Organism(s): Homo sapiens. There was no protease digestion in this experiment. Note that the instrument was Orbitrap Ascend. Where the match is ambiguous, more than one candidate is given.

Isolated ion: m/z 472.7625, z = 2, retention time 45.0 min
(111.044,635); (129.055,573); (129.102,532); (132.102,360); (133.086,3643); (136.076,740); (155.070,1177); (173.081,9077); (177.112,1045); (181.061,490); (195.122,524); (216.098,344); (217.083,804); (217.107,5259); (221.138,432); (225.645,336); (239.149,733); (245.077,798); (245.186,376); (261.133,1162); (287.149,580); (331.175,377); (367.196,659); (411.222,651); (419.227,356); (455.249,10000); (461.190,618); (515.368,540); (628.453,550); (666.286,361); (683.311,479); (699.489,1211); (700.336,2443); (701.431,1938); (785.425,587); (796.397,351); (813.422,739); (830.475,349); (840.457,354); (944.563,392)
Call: NETRAQLL
Certainty: good
Modified residues: none
Precursor mass error: +1.9 ppm
Share of listed intensity explained: 15%
Bonds covered: 4 of 7
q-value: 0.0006
Order not fixed by the main ion series: T3-Q6
Fragment annotation: y1 +L at 132.102 | y2 +L at 245.186 | y6 at 701.431 | y7 +E at 830.475 | b6 at 700.336 | b7 +L at 813.422 | b6-NH3 at 683.311 | b7-NH3 at 796.397 | a2 at 216.098 | a7 at 785.425